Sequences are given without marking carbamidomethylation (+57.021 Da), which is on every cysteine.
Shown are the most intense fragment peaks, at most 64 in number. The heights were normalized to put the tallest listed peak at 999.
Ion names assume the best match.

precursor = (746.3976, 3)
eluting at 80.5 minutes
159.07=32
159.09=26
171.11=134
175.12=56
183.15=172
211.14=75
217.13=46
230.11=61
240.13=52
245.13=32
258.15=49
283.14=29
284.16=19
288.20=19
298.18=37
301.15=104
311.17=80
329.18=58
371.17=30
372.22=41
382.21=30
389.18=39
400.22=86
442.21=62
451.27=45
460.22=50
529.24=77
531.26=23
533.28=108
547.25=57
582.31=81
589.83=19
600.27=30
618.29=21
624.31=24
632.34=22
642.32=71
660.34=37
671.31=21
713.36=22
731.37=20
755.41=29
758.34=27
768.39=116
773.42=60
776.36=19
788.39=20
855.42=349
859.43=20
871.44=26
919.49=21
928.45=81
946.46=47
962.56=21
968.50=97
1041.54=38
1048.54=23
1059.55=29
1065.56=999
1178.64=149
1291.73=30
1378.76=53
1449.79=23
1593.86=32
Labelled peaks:
- 159.07: SA internal
- 159.09: imm W
- 171.11: b2
- 175.12: y1
- 183.15: LP-CO internal
- 211.14: LP internal
- 217.13: PF-CO internal
- 230.11: SAA internal
- 240.13: b3-H2O
- 245.13: PF internal
- 258.15: b3
- 288.20: y2
- 298.18: PIS internal
- 311.17: b4-H2O
- 329.18: b4
- 372.22: a5
- 382.21: b5-H2O
- 389.18: PFGS internal
- 400.22: b5
- 451.27: y3
- 460.22: PFGSA internal
- 533.28: y8^2
- 547.25: PFGSAS internal
- 582.31: y4
- 589.83: y9^2
- 768.39: y5
- 788.39: b9
- 855.42: y6
- 859.43: b10
- 919.49: y16^2
- 928.45: b11-H2O
- 946.46: b11
- 968.50: y7
- 1041.54: b12-H2O
- 1048.54: y8-NH3
- 1059.55: b12
- 1065.56: y8
- 1178.64: y9
- 1291.73: y10
- 1378.76: y11
- 1449.79: y12
- 1593.86: y14
Peptide call: AVSAAPFGSASILPISWMYIR
Confidence in the match: almost certain, 98%
Modifications: none | Chemical formula: C105H161N25O27S | Error: -0.2 ppm | Intensity explained: 82% | Bonds covered: 17 of 20 | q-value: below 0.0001 | Protein: Glycine dehydrogenase (decarboxylating) (gcvP, Q7N199) | Location: 750-770 | Organism: Photorhabdus laumondii

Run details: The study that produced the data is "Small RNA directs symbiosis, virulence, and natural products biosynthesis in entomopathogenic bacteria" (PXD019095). Sample from Photorhabdus laumondii. The study examines how the Hfq-dependent small RNA ArcZ controls specialized metabolite production in entomopathogenic bacteria by base-pairing with the mRNA of the repressor HexA. Label-free proteomics of bacterial cell pellets was used alongside transcriptomics to describe the regulon. Enzymatic digestion was performed using trypsin. Analysis was carried out on Q Exactive.